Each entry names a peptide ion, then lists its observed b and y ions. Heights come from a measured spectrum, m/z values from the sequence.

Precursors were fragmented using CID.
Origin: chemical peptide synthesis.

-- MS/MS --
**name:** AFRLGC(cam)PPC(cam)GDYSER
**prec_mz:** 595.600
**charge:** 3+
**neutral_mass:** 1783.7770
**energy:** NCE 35
# Ion m/z	height	Ion
175.1190	1	y1
188.1106	1	b3^2
196.1004	1	y3^2
219.1128	1	b2
304.1616	1	y2
335.1456	1	y5^2
353.1787	4	b6^2
375.2139	3	b3
391.1936	4	y3
401.7051	14	b7^2
450.2314	14	b8^2
488.2980	25	b4
492.1980	3	y8^2
530.2468	35	b9^2
540.7244	100	y9^2
545.3195	6	b5
554.2569	6	y4
558.7575	12	b10^2
616.2710	6	b11^2
649.2504	1	y11^2
669.2839	7	y5
697.8026	5	b12^2
705.3501	60	b6
726.3053	24	y6
741.3187	3	b13^2
783.8430	8	y13^2
802.4028	1	b7
805.8400	4	b14^2
857.3773	2	y14^2
886.3359	6	y7
899.4556	1	b8
983.3887	7	y8
1059.4863	1	b9
1080.4415	3	y9
1116.5077	1	b10
1394.5980	1	b12

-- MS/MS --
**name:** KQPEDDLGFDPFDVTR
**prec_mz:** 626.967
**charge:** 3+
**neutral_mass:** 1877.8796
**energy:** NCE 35
# Ion m/z	height	Ion
175.1190	1	y1
188.1212	1	y3^2
242.1317	1	b4^2
257.1608	5	b2
276.1666	6	y2
319.1689	1	y5^2
354.2136	1	b3
357.1587	1	b6^2
367.6952	67	y6^2
375.2350	6	y3
413.7007	5	b7^2
425.2087	30	y7^2
442.2114	5	b8^2
483.2562	3	b4
490.2620	15	y4
498.7429	21	y8^2
515.7457	30	b9^2
527.2536	19	y9^2
573.2591	69	b10^2
583.7957	3	y10^2
598.2831	3	b5
621.7855	1	b11^2
637.3304	13	y5
695.3197	6	b12^2
713.3101	8	b6
734.3832	100	y6
752.8332	8	b13^2
763.3439	1	y13^2
802.3674	16	b14^2
811.8703	17	y14^2
826.3941	22	b7
849.4101	48	y7
852.8912	4	b15^2
875.8996	1	y15^2
883.4156	23	b8
996.4785	5	y8
1030.4840	13	b9
1053.5000	8	y9
1145.5110	25	b10
1166.5841	1	y10
1389.6321	1	b12

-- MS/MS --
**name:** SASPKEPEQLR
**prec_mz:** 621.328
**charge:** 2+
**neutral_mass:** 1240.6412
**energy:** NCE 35
# Ion m/z	height	Ion
175.1190	1	y1
236.1317	1	b5^2
246.1084	2	b3
288.2030	1	y2
321.6821	1	y5^2
343.1612	1	b4
349.1794	1	b7^2
386.2034	1	y6^2
413.7007	1	b8^2
416.2616	9	y3
450.2509	16	y7^2
471.2562	2	b5
477.7300	1	b9^2
534.2720	6	b10^2
542.2933	54	y9^2
545.3042	1	y4
577.8118	1	y10^2
600.2988	18	b6
642.3569	100	y5
697.3515	1	b7
771.3995	53	y6
826.3941	4	b8
899.4945	9	y7
954.4527	1	b9
996.5472	20	y8
1067.5367	2	b10
1083.5793	2	y9
1154.6165	1	y10

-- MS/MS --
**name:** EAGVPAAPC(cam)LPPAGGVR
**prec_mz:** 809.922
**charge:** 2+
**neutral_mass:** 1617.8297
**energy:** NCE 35
# Ion m/z	height	Ion
258.1085	1	b3
274.1874	1	y2
331.2088	1	y3
357.1768	5	b4
388.2303	1	y4
454.2296	1	b5
459.2674	1	y5
512.2739	7	y10^2
525.2667	2	b6
547.7924	2	y11^2
556.3202	1	y6
583.3110	1	y12^2
596.3038	18	b7
631.8373	100	y13^2
653.3729	22	y7
681.3715	2	y14^2
693.3566	1	b8
709.8823	2	y15^2
745.4008	1	y16^2
766.4570	2	y8
853.3873	1	b9
926.4877	1	y9
966.4713	12	b10
1023.5404	53	y10
1063.5240	1	b11
1094.5775	9	y11
1160.5769	1	b12
1165.6146	1	y12
1231.6140	1	b13
1262.6674	45	y13
1288.6354	1	b14
1345.6569	1	b15
1361.7358	1	y14
1444.7253	1	b16
1489.7944	1	y16

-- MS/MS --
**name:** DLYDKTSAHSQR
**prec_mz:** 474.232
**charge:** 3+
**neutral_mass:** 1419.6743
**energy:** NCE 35
# Ion m/z	height	Ion
152.0924	1	y2^2
175.1190	2	y1
195.6084	1	y3^2
229.1183	12	b2
264.1379	10	y4^2
299.6564	2	y5^2
303.1775	2	y2
318.1554	1	b5^2
343.1725	3	y6^2
390.2096	23	y3
393.6963	8	y7^2
412.1953	1	b7^2
447.7138	3	b8^2
457.7438	34	y8^2
507.2086	6	b4
515.2573	38	y9^2
516.2433	13	b9^2
527.2685	9	y4
559.7593	2	b10^2
596.7889	100	y10^2
623.7886	1	b11^2
635.3035	1	b5
653.3309	2	y11^2
685.3376	5	y6
736.3512	1	b6
786.3853	5	y7
823.3832	1	b7
894.4203	3	b8
914.4802	1	y8
1029.5072	1	y9
1118.5112	1	b10

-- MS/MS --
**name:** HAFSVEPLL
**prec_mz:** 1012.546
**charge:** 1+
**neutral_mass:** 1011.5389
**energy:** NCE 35
# Ion m/z	height	Ion
342.2387	6	y3
356.1717	5	b3
443.2037	3	b4
471.2813	2	y4
542.2722	12	b5
570.3497	1	y5
657.3818	1	y6
671.3148	100	b6
768.3675	4	b7
804.4502	7	y7
875.4873	1	y8
881.4516	31	b8

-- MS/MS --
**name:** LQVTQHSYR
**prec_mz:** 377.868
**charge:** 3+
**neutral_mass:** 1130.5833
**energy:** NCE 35
# Ion m/z	height	Ion
175.1190	1	y1
213.1108	1	y3^2
242.1499	16	b2
281.6403	1	y4^2
338.1823	1	y2
341.2183	2	b3
345.6695	1	y5^2
354.1954	1	b6^2
396.1934	14	y6^2
425.2143	2	y3
442.2660	1	b4
445.7276	100	y7^2
479.2431	1	b8^2
509.7569	8	y8^2
562.2732	2	y4
570.3246	1	b5
690.3318	1	y5
707.3835	1	b6
791.3795	1	y6
890.4479	1	y7

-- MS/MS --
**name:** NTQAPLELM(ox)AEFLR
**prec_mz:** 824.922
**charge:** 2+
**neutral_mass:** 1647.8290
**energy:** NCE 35
# Ion m/z	height	Ion
288.2030	2	y2
344.1565	7	b3
415.1936	30	b4
435.2714	11	y3
448.2390	1	y7^2
512.2463	1	b5
564.3140	4	y4
569.3022	1	y9^2
617.8287	8	y10^2
625.3304	2	b6
635.3511	8	y5
653.3472	6	y11^2
717.3765	16	y12^2
754.3730	4	b7
767.9003	5	y13^2
782.3865	10	y6
867.4570	2	b8
895.4706	13	y7
1014.4924	3	b9
1024.5132	8	y8
1085.5295	2	b10
1137.5973	2	y9
1214.5721	6	b11
1234.6500	100	y10
1305.6871	22	y11
1361.6406	2	b12
1433.7457	2	y12
1474.7246	3	b13

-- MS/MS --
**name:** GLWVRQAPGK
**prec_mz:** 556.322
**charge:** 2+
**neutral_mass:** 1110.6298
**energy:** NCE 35
# Ion m/z	height	Ion
171.1128	1	b2
204.1343	8	y2
250.6450	2	y5^2
301.1870	59	y3
306.6844	1	b5^2
357.1921	13	b3
372.2242	12	y4
378.2298	6	y7^2
406.2323	1	b7^2
456.2605	7	b4
471.2694	55	y8^2
483.2694	7	b9^2
500.2827	8	y5
527.8115	11	y9^2
612.3616	9	b5
656.3839	24	y6
740.4202	14	b6
755.4523	23	y7
811.4573	100	b7
908.5101	3	b8
941.5316	9	y8
965.5316	15	b9
1054.6156	1	y9

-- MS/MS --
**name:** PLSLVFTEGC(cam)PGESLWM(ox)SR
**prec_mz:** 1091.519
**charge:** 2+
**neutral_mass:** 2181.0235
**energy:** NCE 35
# Ion m/z	height	Ion
409.1864	7	y3
411.2602	5	b4
510.3286	13	b5
539.7529	1	y9^2
595.2657	16	y4
648.2790	1	y11^2
657.3970	9	b6
708.3497	9	y5
758.4447	5	b7
763.3242	1	y13^2
795.3818	30	y6
836.8583	2	y14^2
886.3925	1	y15^2
887.4873	14	b8
924.4244	4	y7
944.5088	7	b9
981.4459	5	y8
1042.9927	3	y18^2
1078.4987	100	y9
1104.5394	10	b10
1201.5922	1	b11
1238.5293	24	y10
1258.6136	2	b12
1295.5507	54	y11
1387.6562	14	b13
1424.5933	21	y12
1474.6882	3	b14
1525.6410	28	y13
1587.7723	5	b15
1672.7094	27	y14
1771.7778	5	y15
1773.8517	6	b16
1884.8619	1	y16
1920.8871	1	b17
1971.8939	1	y17

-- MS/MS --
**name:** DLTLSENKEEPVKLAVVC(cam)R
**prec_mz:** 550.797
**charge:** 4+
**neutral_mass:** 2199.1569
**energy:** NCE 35
# Ion m/z	height	Ion
175.1190	3	y1
229.1183	14	b2
267.1469	1	y4^2
282.5057	1	y7^3
315.5285	1	y8^3
330.1660	5	b3
335.1496	3	y2
347.8794	7	y9^3
359.2074	3	y6^2
390.8936	1	y10^3
423.2549	2	y7^2
433.9078	14	y11^3
434.2180	14	y3
443.2500	4	b4
451.2349	2	b8^2
472.7891	3	y8^2
476.6061	5	y12^3
495.2595	4	b13^3
514.6205	22	y13^3
515.7562	11	b9^2
521.3155	53	y9^2
530.2820	11	b5
532.9542	24	b14^3
533.2864	24	y4
556.6332	2	b15^3
557.6346	5	y14^3
580.2775	17	b10^2
585.8368	9	y10^2
586.6453	70	y15^3
589.6560	8	b16^3
604.3235	11	y5
622.6788	7	b17^3
650.3581	9	y11^2
658.0226	100	y17^3
678.3381	2	b12^2
695.7173	4	y18^3
714.4056	2	y12^2
717.4076	6	y6
742.3856	3	b13^2
771.4271	1	y13^2
773.3676	2	b7
798.9276	3	b14^2
834.4462	6	b15^2
845.5026	1	y7
883.9803	2	b16^2
901.4625	1	b8
933.5146	1	b17^2
944.5710	1	y8
986.5302	1	y17^2
1013.5299	1	b18^2
1030.5051	1	b9
1041.6238	1	y9
1159.5477	1	b10
1299.7090	1	y11
1355.6689	1	b12
1596.8479	1	b14

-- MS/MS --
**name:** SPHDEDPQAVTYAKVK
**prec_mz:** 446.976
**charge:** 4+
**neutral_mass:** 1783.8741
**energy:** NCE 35
# Ion m/z	height	Ion
147.1128	2	y1
149.1093	1	y4^3
161.5791	1	b3^2
185.0921	2	b2
203.4637	1	y5^3
219.0926	3	b4^2
223.1603	1	y4^2
237.1463	1	y6^3
246.1812	2	y2
270.1691	1	y7^3
283.6139	1	b5^2
304.6920	3	y5^2
322.1510	1	b3
336.5343	1	y9^3
341.1274	26	b6^2
355.2158	6	y6^2
368.8853	100	y10^3
374.2762	2	y3
389.6537	8	b7^2
404.7500	17	y7^2
407.2276	5	y11^3
440.2686	41	y8^2
453.6830	5	b8^2
488.5841	1	y13^3
489.2016	13	b9^2
504.2979	12	y9^2
513.9073	2	b14^3
534.2704	7	y14^3
538.7358	4	b10^2
546.9301	11	b15^3
552.8242	33	y10^2
566.2205	2	b5
566.6213	2	y15^3
589.2596	3	b11^2
608.3766	4	y5
610.3377	2	y11^2
674.8590	1	y12^2
681.2474	24	b6
706.3099	1	b13^2
709.4243	5	y6
732.3724	1	y13^2
770.3574	1	b14^2
778.3002	1	b7
808.4927	1	y7
849.4283	1	y15^2
879.5298	1	y8
906.3588	1	b8
977.3959	1	b9
1007.5884	1	y9

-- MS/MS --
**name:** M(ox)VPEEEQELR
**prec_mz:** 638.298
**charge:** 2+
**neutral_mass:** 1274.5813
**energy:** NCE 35
# Ion m/z	height	Ion
247.1111	17	b2
288.2030	2	y2
344.1638	1	b3
417.2456	1	y3
473.2065	1	b4
515.2460	52	y8^2
545.3042	2	y4
564.7802	1	y9^2
602.2490	1	b5
674.3468	3	y5
731.2916	1	b6
803.3893	3	y6
859.3502	1	b7
932.4319	1	y7
988.3928	2	b8
1029.4847	100	y8
1101.4769	2	b9
1128.5531	1	y9

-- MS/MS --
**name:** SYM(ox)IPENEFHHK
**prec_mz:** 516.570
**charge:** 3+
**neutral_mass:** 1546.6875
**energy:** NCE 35
# Ion m/z	height	Ion
147.1128	1	y1
211.1190	1	y3^2
251.1026	7	b2
284.1717	1	y2
284.6532	1	y4^2
349.1745	1	y5^2
398.1380	8	b3
406.1959	4	y6^2
421.2306	1	y3
470.7172	3	y7^2
511.2221	23	b4
568.2991	2	y4
575.7856	27	y9^2
608.2748	2	b5
649.3033	100	y10^2
697.3416	1	y5
701.2982	4	b11^2
730.8350	2	y11^2
737.3174	1	b6
811.3846	1	y6
940.4272	1	y7
1037.4799	2	y8